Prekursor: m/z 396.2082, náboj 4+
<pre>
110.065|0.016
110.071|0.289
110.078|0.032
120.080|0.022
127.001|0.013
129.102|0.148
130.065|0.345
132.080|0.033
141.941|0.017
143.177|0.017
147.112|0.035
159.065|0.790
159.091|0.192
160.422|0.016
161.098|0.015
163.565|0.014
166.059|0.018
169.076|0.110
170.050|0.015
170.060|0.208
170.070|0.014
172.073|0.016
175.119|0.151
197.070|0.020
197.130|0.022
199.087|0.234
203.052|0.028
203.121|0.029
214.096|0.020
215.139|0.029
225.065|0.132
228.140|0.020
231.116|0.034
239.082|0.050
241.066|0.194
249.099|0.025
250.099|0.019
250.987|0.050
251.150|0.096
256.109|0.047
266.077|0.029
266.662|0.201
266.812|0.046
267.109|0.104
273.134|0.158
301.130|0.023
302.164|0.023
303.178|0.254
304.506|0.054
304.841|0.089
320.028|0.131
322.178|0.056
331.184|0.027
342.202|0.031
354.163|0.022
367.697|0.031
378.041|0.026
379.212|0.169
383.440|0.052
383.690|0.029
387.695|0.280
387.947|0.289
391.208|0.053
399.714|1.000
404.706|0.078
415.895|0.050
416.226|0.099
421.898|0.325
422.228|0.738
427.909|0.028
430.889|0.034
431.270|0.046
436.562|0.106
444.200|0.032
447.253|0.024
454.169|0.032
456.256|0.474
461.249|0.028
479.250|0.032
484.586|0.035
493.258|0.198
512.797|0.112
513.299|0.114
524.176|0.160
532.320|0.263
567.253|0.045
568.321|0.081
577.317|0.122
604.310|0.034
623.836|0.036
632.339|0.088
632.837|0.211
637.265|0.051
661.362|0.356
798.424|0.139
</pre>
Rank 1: NWQELLHETKQR (99%)
Chemical formula: C69H108N22O21
Cleavages seen: 11 of 11
Protein match: Synaptonemal complex central element protein 3 (SYCE3, A1L190)
Location: 76-87
Observed mass: 1580.804 Da
Order not shown by the fragments: none
Peaks accounted for:
399.714  y_6^2
456.256  y_7^2
661.362  y_5
110.071  imm H
532.320  y_4
303.178  y_2
632.837  y_10-NH3^2
266.662  y_4^2
159.091  imm W
273.134  a_2
175.119  y_1
798.424  y_6
577.317  y_9^2
513.299  y_8^2 iso1
512.797  y_8^2
267.109  int(HE)
251.150  int(LH)
632.339  y_10-H2O^2
568.321  y_9-H2O^2
322.178  y_5-H2O^2
304.506  y_7^3
431.270  y_3
266.812  y_6^3
367.697  y_11^4
342.202  y_8^3
331.184  y_5^2
249.099  int(HE-H2O)
447.253  y_7-H2O^2
301.130  b_2

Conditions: Source organism: Homo sapiens. Proteolysis: trypsin. The data were collected using HCD fragmentation.